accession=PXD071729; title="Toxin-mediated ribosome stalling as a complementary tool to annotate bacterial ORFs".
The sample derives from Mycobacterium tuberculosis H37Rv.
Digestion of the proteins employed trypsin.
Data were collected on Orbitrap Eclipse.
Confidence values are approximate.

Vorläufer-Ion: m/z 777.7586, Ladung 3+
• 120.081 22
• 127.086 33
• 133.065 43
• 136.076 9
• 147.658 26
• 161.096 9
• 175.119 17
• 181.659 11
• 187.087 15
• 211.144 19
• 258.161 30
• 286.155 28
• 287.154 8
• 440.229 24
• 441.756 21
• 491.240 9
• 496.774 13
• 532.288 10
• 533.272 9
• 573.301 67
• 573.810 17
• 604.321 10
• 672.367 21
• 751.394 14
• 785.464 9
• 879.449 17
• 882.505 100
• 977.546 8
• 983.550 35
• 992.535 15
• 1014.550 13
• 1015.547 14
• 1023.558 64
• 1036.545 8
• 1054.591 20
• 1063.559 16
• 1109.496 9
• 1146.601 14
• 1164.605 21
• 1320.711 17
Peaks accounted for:
y8: 882.505
y5: 573.301
y19²⁺: 1023.558
y9: 983.550
a2: 258.161
b2: 286.155
b4: 440.229
immonium F: 120.081
y6: 672.367
b10: 1164.605
y8²⁺: 441.756
y10: 1054.591
internal-PL: 211.144
y1: 175.119
y19-H2O²⁺: 1014.550
internal-PGQAHL: 604.321
internal-PGQAH: 491.240
y5²⁺: 287.154
b9: 1036.545
Leading candidate: VWPGQAHLFQLATPLVPEATR
Confidence: 99%
Other contenders: none found
Calculated monoisotopic mass: 2330.2535 Da | Mass error: +0.2 ppm | Matched intensity: 62% | Bonds covered: 10 of 20 | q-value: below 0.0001 | From protein: Carboxylesterase/phospholipase LipF (lipF, O06350) | Species: Mycobacterium tuberculosis | Precursor neutral mass: 2330.254 Da | Order not fixed by the main ion series: V1-W2, P3-G4, Q5-F9, P14-L15, P17-T20